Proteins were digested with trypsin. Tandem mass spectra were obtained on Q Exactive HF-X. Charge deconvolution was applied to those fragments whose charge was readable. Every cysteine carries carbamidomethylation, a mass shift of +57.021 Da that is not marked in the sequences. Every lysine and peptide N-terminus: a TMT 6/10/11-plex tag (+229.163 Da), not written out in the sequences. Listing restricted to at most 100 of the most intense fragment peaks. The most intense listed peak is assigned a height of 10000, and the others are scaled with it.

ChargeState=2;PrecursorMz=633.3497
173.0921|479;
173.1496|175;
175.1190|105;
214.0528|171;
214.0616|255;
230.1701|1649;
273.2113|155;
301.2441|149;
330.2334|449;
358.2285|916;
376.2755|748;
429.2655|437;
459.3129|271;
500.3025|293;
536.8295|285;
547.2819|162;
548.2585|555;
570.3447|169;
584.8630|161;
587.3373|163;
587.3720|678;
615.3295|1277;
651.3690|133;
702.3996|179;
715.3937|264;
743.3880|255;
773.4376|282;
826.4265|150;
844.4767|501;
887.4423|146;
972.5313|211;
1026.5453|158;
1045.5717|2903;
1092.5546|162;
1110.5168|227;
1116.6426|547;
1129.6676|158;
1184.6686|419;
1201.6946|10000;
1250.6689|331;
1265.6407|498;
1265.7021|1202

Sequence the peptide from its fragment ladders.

Neutral mass 1264.685 Da (precursor m/z 633.3497, 2+).

The b-ion series, read from the N-terminus, with a start of 1.007 (one proton):
b1 358.2285: +357.2212 = Q with the terminal +229.16
b2 429.2655: +71.0370 = A
b3 500.3025: +71.0370 = A
b4 615.3295: +115.0270 = D
b5 743.3880: +128.0585 = Q
Beyond the last b ion, up to the whole peptide (MH+, less water): 504.29 = tentatively K(+229.16) + M(+15.99), order unknown

These steps get as far as QAADQ<gap 504.29>, leaving the gaps open.

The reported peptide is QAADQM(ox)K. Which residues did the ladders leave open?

M(ox)K(tmt) weighs 504.293, for the gap of 504.29.
Its calculated mass is 1264.685 Da, and the precursor gives 1264.685.

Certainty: confident, 99%
Fragment ions: 230.17 intact tag; 330.23 a1; 358.23 b1; 376.28 y1; 429.27 b2; 459.31 y2-CH4SO; 500.30 b3; 587.34 a4; 587.37 y3-CH4SO; 615.33 b4; 651.37 y3; 702.40 y4-CH4SO; 715.39 a5; 743.39 b5; 773.44 y5-CH4SO; 826.43 b6-CH4SO; 844.48 y6-CH4SO